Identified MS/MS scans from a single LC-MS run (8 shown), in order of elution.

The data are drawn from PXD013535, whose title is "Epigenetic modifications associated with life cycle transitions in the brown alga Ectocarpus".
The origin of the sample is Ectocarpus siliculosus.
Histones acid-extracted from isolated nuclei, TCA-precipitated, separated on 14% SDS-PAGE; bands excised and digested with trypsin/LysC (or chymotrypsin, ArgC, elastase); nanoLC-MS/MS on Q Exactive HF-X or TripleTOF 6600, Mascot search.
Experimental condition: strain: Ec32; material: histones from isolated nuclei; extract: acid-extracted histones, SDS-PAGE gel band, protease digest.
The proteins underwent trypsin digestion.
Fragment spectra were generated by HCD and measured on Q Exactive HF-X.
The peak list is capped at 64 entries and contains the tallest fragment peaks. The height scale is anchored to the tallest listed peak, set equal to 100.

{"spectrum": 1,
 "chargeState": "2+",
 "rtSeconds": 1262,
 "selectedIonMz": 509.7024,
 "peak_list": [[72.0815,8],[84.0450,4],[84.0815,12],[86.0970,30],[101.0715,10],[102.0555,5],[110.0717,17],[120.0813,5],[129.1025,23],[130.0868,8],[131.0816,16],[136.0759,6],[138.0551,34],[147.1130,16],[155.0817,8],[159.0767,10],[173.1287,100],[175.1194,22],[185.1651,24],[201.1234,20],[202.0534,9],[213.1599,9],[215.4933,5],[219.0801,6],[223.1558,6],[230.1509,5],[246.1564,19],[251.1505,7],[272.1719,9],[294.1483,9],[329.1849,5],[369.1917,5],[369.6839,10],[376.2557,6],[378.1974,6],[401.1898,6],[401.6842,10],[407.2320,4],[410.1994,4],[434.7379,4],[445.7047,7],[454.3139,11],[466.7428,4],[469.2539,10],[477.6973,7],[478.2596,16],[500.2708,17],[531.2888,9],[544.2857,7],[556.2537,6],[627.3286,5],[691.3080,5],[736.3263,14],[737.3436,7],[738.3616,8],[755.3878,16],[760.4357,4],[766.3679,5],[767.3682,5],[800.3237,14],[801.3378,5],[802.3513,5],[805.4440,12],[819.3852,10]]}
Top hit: AM[Oxidation]DEYM[Oxidation]AR [probable]
Assigned peaks: [(175.1194, "y1"), (246.1564, "y2"), (736.3263, "y6-CH4SO"), (800.3237, "y6"), (155.0817, "b2-CH4SO"), (136.0759, "imm(Y)"), (219.0801, "b2"), (556.2537, "y4"), (102.0555, "imm(E)"), (84.0450, "imm(E-H2O)")]

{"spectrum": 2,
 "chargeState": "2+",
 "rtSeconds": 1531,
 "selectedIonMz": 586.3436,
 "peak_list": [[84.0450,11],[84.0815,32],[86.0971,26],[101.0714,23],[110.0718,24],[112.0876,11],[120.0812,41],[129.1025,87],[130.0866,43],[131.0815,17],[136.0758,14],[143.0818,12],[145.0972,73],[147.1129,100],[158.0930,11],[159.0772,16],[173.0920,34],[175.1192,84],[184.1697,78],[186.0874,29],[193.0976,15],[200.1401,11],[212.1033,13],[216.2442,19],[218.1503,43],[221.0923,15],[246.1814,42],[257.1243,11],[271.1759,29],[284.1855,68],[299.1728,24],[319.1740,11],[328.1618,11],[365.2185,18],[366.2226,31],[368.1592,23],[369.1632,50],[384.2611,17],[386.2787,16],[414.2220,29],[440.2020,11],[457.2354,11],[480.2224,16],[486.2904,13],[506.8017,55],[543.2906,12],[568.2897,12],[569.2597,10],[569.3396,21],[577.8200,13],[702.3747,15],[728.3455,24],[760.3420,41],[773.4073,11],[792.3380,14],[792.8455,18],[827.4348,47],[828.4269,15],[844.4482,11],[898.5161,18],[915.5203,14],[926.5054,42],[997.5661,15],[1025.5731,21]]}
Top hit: STRPTVGQVVK [probable]
Assigned peaks: [(147.1129, "y1"), (129.1025, "y1-H2O"), (827.4348, "b8"), (130.0866, "y1-NH3"), (246.1814, "y2"), (926.5054, "b9"), (84.0815, "imm(K-NH3)"), (414.2220, "b8++"), (101.0714, "imm(Q)"), (1025.5731, "b10"), (898.5161, "a9"), (543.2906, "b5"), (84.0450, "imm(Q-NH3)"), (112.0876, "imm(R-NH3)"), (328.1618, "b3-NH3")]

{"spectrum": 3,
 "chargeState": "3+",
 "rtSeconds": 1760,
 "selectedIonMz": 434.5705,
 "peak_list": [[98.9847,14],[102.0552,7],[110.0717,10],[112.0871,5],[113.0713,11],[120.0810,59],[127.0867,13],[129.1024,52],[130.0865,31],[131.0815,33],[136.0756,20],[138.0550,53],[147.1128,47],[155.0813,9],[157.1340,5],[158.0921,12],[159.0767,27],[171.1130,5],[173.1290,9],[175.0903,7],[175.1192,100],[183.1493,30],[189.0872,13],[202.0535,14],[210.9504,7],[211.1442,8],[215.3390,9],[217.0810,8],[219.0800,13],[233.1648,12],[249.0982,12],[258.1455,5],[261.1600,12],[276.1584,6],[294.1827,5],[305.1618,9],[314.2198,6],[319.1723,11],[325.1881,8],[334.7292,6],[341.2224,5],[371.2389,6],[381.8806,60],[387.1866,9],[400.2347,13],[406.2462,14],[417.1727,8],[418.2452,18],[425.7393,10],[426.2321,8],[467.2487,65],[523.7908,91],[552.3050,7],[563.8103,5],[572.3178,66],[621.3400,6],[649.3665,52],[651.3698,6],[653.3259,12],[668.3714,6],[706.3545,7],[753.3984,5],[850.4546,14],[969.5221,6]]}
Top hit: ASPLARPSGGGGFK [probable]
Assigned peaks: [(523.7908, "y11++"), (572.3178, "y12++"), (467.2487, "y10++"), (381.8806, "y12+++"), (120.0810, "imm(F)"), (129.1024, "y1-H2O"), (147.1128, "y1"), (131.0815, "a2"), (130.0865, "y1-NH3"), (159.0767, "b2"), (706.3545, "y8"), (112.0871, "imm(R-NH3)"), (563.8103, "y12-NH3++"), (294.1827, "y2")]

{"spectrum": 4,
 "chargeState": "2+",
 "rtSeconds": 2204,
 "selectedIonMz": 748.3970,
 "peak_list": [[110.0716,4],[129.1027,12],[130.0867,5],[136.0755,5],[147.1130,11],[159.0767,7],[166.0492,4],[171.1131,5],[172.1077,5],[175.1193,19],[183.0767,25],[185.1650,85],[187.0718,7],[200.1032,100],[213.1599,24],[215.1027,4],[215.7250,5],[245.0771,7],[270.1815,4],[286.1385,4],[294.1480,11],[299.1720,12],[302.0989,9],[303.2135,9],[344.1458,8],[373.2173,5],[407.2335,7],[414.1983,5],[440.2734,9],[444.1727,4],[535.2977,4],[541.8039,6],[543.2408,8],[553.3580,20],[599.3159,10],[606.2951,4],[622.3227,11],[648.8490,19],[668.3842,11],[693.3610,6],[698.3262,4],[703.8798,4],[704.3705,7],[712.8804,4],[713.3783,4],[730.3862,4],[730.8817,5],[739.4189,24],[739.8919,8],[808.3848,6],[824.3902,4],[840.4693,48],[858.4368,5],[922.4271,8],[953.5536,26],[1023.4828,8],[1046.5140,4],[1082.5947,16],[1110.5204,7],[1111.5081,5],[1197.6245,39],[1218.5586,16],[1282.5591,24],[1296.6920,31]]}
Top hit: AQVDELTADLHKR [secure]
Assigned peaks: [(200.1032, "b2"), (840.4693, "y7"), (1197.6245, "y10"), (1296.6920, "y11"), (953.5536, "y8"), (183.0767, "b2-NH3"), (739.4189, "y6"), (553.3580, "y4"), (175.1193, "y1"), (648.8490, "y11++"), (1082.5947, "y9"), (299.1720, "b3"), (668.3842, "y5"), (599.3159, "y10++"), (440.2734, "y3"), (303.2135, "y2"), (344.1458, "internal-VDE"), (543.2408, "b5"), (187.0718, "internal-AD"), (245.0771, "internal-DE"), (704.3705, "y12-NH3++"), (159.0767, "internal-AD-CO"), (541.8039, "y9++"), (414.1983, "b4"), (172.1077, "a2"), (110.0716, "imm(H)"), (713.3783, "y12++ isotope"), (215.1027, "internal-VD"), (703.8798, "y12-H2O++"), (712.8804, "y12++")]
Probably mixed in: VIGDSTNDASQLM[Oxidation]K, 2+, precursor 747.86. Ions: y1 147.1130, b2 213.1599, b3 270.1815, y2 294.1480, y3 407.2335, y5 622.3227, y6 693.3610, y7 808.3848, y8 922.4271, y9 1023.4828, y12 1282.5591

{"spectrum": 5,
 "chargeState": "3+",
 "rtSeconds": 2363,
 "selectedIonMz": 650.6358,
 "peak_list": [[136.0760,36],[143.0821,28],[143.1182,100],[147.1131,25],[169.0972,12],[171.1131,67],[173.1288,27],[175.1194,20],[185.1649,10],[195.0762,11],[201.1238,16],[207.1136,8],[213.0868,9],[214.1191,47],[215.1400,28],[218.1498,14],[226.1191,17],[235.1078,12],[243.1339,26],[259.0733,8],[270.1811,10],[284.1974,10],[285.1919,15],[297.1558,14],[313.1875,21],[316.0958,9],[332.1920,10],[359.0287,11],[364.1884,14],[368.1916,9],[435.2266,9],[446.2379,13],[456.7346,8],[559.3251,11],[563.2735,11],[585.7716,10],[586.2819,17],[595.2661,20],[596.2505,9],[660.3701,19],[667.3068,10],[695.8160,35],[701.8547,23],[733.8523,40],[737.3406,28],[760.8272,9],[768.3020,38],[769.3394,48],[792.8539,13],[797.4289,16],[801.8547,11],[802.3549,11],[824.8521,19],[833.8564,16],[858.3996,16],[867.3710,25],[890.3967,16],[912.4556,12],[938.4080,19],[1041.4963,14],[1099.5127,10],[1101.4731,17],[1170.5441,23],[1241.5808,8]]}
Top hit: AVLEM[Oxidation]GYEEDHTLNNAK [secure]
Assigned peaks: [(143.1182, "a2"), (171.1131, "b2"), (769.3394, "y13++"), (136.0760, "imm(Y)"), (695.8160, "y12++"), (215.1400, "internal-TL"), (737.3406, "y13-CH4SO++"), (243.1339, "internal-LE"), (147.1131, "y1"), (1170.5441, "y10"), (660.3701, "y6"), (824.8521, "y14-H2O++"), (797.4289, "y7"), (833.8564, "y14++"), (890.3967, "y15++"), (858.3996, "y15-CH4SO++"), (201.1238, "y2-NH3"), (1041.4963, "y9"), (218.1498, "y2"), (446.2379, "y4"), (912.4556, "y8"), (559.3251, "y5"), (802.3549, "y14-CH4SO++ isotope"), (801.8547, "y14-CH4SO++"), (284.1974, "b3"), (585.7716, "y10++"), (667.3068, "y11++"), (332.1920, "y3"), (760.8272, "y13-NH3++"), (456.7346, "y8++")]

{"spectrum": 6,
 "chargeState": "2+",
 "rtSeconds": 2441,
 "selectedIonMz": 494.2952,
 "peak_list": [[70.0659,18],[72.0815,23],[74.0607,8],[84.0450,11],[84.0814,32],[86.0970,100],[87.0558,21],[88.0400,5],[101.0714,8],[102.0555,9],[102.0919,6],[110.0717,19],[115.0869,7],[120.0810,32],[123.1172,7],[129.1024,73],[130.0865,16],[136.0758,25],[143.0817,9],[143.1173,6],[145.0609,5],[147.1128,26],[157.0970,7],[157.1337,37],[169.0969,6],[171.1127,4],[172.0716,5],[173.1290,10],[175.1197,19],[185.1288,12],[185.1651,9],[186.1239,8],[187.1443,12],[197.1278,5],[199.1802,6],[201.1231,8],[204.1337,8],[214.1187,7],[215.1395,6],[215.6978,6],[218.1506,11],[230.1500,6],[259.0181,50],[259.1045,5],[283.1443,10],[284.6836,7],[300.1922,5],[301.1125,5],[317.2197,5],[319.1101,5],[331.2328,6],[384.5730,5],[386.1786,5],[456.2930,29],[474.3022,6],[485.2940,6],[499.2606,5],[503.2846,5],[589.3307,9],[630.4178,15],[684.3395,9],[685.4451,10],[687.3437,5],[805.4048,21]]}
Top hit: GSNVSVIIAK [secure]
Assigned peaks: [(86.0970, "imm(L/I)"), (129.1024, "y1-H2O"), (84.0814, "imm(K-NH3)"), (147.1128, "y1"), (72.0815, "imm(V)"), (87.0558, "imm(N)"), (130.0865, "y1-NH3"), (630.4178, "y6"), (218.1506, "y2"), (201.1231, "y2-NH3"), (331.2328, "y3"), (485.2940, "p-H2O++"), (259.1045, "b3"), (145.0609, "b2"), (300.1922, "internal-SVI")]

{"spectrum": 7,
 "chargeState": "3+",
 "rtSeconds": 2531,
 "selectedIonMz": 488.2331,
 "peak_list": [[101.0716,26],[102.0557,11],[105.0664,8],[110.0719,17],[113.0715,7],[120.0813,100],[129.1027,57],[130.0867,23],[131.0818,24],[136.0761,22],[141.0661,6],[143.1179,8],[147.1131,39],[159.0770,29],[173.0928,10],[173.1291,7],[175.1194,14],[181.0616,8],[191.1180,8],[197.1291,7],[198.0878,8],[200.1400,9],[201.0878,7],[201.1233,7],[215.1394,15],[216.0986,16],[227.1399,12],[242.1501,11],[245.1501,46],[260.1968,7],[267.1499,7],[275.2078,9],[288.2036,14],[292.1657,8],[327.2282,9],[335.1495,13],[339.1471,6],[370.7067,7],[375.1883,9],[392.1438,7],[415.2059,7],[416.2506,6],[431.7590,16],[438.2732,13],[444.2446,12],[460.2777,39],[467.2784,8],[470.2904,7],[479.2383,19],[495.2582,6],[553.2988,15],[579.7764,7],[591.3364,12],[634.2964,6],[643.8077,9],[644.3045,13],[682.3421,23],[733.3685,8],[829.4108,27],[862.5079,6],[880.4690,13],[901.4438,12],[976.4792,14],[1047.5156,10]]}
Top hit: ASQEAFFEDYKK [secure]
Assigned peaks: [(120.0813, "imm(F)"), (129.1027, "y1-H2O"), (147.1131, "y1"), (159.0770, "b2"), (829.4108, "y6"), (101.0716, "imm(Q)"), (131.0818, "a2"), (682.3421, "y5"), (130.0867, "y1-NH3"), (136.0761, "imm(Y)"), (216.0986, "internal-SQ"), (553.2988, "y4"), (976.4792, "y7"), (644.3045, "y10-NH3++"), (438.2732, "y3"), (102.0557, "imm(E)"), (173.0928, "internal-EA-CO"), (1047.5156, "y8"), (275.2078, "y2"), (643.8077, "y10-H2O++"), (198.0878, "internal-SQ-H2O"), (292.1657, "internal-YK"), (415.2059, "y6++"), (579.7764, "y9-H2O++"), (201.0878, "internal-EA"), (392.1438, "internal-FED"), (141.0661, "b2-H2O")]

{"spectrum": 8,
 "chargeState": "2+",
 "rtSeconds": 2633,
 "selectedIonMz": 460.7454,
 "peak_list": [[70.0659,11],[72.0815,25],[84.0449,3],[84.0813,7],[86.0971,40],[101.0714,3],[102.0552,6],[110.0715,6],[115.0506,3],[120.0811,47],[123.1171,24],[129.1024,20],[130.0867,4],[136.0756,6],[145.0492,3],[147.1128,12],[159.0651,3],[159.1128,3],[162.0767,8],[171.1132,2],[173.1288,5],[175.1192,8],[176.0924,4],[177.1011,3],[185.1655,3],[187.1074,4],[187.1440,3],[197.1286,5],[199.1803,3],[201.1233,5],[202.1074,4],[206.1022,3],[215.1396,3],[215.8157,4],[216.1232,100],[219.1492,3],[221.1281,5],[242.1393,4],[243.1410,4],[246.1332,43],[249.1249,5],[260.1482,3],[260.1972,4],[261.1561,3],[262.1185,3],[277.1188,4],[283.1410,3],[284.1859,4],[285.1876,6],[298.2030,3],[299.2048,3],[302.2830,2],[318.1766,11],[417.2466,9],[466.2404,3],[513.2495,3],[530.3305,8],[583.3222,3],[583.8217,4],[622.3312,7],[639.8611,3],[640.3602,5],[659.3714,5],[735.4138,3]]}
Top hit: GGFELVGNK [secure]
Assigned peaks: [(120.0811, "imm(F)"), (86.0971, "imm(L/I)"), (72.0815, "imm(V)"), (129.1024, "y1-H2O"), (147.1128, "y1"), (318.1766, "y3"), (417.2466, "y4"), (530.3305, "y5"), (84.0813, "imm(K-NH3)"), (102.0552, "imm(E)"), (659.3714, "y6"), (130.0867, "y1-NH3"), (262.1185, "b3"), (115.0506, "b2"), (84.0449, "imm(E-H2O)"), (261.1561, "y2")]